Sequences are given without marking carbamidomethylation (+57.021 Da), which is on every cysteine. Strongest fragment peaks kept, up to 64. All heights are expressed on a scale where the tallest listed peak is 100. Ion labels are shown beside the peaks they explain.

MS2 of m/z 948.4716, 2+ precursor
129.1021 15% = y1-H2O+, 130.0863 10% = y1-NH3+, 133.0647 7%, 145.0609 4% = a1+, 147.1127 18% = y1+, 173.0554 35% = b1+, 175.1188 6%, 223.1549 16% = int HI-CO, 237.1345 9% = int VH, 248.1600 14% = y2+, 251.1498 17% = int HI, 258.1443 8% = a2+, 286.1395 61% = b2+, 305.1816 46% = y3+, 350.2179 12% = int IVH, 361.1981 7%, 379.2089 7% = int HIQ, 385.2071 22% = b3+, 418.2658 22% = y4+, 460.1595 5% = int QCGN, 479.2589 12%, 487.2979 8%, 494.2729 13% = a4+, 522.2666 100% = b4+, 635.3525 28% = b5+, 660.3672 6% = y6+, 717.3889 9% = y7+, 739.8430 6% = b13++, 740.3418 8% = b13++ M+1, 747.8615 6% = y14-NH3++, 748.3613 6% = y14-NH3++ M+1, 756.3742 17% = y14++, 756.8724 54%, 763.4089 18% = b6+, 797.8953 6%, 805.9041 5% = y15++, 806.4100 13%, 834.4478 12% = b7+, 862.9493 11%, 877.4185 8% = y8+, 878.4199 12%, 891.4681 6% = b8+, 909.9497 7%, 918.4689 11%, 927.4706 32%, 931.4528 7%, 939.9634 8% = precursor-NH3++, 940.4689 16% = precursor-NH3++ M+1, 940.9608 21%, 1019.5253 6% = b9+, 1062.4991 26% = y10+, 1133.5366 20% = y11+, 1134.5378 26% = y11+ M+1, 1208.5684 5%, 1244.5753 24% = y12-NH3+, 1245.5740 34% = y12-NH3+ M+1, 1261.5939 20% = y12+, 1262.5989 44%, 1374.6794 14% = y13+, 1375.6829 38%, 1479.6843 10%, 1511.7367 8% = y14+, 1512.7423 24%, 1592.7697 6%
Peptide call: [Carbamyl]-EIVHIQAGQCGNQIGTK 90%
Modifications: carbamylation on the N-terminus; Formula: C78H130N26O27S; Monoisotopic mass: 1894.9319 Da; Cleavages seen: 15 of 16; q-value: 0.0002; Organism: Homo sapiens; Precursor neutral mass: 1894.929 Da; Order taken from the database: N12-Q13

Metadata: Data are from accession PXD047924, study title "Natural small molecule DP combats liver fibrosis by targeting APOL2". Taxon: Homo sapiens. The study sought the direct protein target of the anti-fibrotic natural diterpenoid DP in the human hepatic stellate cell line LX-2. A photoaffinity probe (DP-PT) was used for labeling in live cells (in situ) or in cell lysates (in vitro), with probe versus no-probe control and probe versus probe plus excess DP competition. Conditions of this sample: strain: LX-2; material: hepatic stellate cells (live-cell labeling); comparison: 20 µM DP-PT probe versus 20 µM DP-PT probe plus 100 µM DP. The peptides come from proteins digested with trypsin. Fragmentation: HCD; instrument: Q Exactive.